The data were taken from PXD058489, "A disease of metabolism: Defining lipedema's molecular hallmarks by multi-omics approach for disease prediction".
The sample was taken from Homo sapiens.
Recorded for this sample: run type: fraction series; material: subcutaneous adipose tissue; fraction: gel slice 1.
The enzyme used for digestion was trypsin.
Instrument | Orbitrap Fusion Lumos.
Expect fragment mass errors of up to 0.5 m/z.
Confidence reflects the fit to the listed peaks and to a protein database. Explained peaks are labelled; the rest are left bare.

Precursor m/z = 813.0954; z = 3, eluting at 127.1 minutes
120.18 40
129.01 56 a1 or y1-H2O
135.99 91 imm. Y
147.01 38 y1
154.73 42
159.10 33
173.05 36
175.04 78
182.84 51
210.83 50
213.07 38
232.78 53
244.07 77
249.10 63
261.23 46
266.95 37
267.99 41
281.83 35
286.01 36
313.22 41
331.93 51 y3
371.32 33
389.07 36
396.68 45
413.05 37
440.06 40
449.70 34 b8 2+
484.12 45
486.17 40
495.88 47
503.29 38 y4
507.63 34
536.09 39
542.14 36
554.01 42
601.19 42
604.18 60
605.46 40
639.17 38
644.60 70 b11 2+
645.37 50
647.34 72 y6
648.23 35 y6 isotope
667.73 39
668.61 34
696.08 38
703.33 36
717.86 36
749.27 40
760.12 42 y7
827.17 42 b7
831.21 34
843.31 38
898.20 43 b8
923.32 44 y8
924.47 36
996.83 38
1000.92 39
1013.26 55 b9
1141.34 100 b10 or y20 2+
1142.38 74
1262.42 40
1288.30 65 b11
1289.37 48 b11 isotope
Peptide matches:
- RPELTETADQFILYLGSK[+43.0058]NAK [90%]
Mass error: -0.2 ppm | Share of listed intensity explained: 31% | Bond coverage: 10 of 20 | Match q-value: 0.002 | Protein's organism: Homo sapiens | Stretches of unproven order: R1-T7, Q10-F11, G16-S17, N19-A20